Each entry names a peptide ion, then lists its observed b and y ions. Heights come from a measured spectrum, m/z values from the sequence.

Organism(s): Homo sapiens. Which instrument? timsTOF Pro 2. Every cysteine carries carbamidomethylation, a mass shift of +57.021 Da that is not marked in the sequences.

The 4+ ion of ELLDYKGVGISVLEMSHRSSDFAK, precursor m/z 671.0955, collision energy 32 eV
975.515[1000] "b9"
647.796[788] "y11++"
882.441[616] "y16++"
583.275[596] "y10++"
704.338[477] "y12++"
797.388[417] "y14++"
947.469[404] "y8"
365.218[391] "y3"
1165.542[351] "y10"
753.872[285] "y13++"
1088.599[271] "b10"
819.425[192] "b7"
1274.699[60] "b12"

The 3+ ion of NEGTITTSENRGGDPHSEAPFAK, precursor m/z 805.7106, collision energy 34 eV
806.379[1000] "y15++"
716.819[490] "b14++"
950.943[359] "y18++"
492.251[345] "y9++"
1086.519[270] "y21++"
402.162[254] "b4"
983.495[254] "y9"
1007.485[223] "y19++"
1432.630[223] "b14"
365.218[194] "y3"
462.271[188] "y4"
833.874[178] "b16++"
749.383[149] "y7"
765.345[144] "b15++"
1098.521[136] "y10"
244.093[26] "b2"

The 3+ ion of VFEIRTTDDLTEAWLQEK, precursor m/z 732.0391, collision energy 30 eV
404.214[1000] "y3"
903.457[813] "y7"
646.330[804] "b11++"
703.377[727] "y5"
595.806[699] "b10++"
710.851[699] "b12++"
839.410[651] "b14++"
387.711[631] "y6++"
774.414[617] "y6"
746.370[593] "b13++"
502.756[583] "y8++"
895.952[545] "b15++"
909.965[479] "y15++"
775.373[464] "y13++"
539.264[459] "b9++"
517.298[450] "y4"
645.372[445] "b5"
1024.502[435] "b17++"
959.981[392] "b16++"
1190.605[383] "b10"
1004.505[364] "y8"
962.494[354] "b8"
974.487[349] "y16++"
489.271[330] "b4"
1347.643[316] "y11"
847.467[292] "b7"
1077.521[282] "b9"
1291.653[282] "b11"
376.187[268] "b3"
1491.733[258] "b13"
1048.021[215] "y17++"
276.155[124] "y2"
247.144[115] "b2"
1117.589[110] "y9"

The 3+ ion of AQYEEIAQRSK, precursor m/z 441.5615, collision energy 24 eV
562.291[1000] "y9++"
589.342[347] "y5"
416.238[293] "y7++"
518.305[266] "y4"
702.426[256] "y6"
480.759[194] "y8++"
960.511[174] "y8"
831.468[159] "y7"
1123.574[159] "y9"
390.246[143] "y3"
626.320[142] "y10++"
621.251[125] "b5"
363.166[123] "b3"
1089.532[120] "b9"
492.209[84] "b4"

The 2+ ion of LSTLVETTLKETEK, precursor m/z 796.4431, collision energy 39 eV
1078.563[1000] "y9"
744.414[557] "b7"
1177.631[500] "y10"
415.255[493] "b4"
747.425[429] "y6"
949.520[422] "y8"
302.171[394] "b3"
506.246[365] "y4"
634.341[358] "y5"
643.366[330] "b6"
848.472[330] "y7"
845.461[298] "b8"
377.203[291] "y3"
1290.715[245] "y11"
514.324[241] "b5"
1391.763[206] "y12"
1478.795[202] "y13"
1316.731[195] "b12"
958.546[156] "b9"
1215.683[67] "b11"